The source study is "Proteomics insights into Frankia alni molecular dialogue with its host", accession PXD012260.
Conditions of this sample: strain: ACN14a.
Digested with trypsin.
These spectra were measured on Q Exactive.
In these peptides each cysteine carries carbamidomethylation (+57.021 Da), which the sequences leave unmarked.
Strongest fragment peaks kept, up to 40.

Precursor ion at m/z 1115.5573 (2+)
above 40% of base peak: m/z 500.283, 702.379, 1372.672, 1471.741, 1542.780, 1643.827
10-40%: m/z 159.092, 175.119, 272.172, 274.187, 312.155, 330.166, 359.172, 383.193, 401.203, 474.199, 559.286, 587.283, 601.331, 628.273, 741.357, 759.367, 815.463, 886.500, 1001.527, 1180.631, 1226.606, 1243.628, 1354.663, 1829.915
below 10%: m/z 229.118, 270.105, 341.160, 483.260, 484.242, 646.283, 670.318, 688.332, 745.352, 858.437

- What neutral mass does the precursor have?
  2229.100 Da, calculated as (m/z − 1.00728) × 2.

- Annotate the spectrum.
  159.092  imm W
175.119  y1
229.118  b2
274.187  y2
312.155  b3-H2O
330.166  b3
341.160  int(TAW-H2O)
359.172  int(TAW)
383.193  b4-H2O
401.203  b4
474.199  int(DTAW)
483.260  y4-NH3
500.283  y4
559.286  a5
587.283  b5
601.331  y5
670.318  b6-H2O
688.332  b6
702.379  y6
741.357  b7-H2O
759.367  b7
815.463  y7
858.437  b8
886.500  y8
1001.527  y9
1226.606  y11-NH3
1243.628  y11
1354.663  y12-H2O
1372.672  y12
1471.741  y13
1542.780  y14
1643.827  y15
1829.915  y16

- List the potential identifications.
  IDTAWTAVEQNDAITTPEVR
How sure: very strong, 99%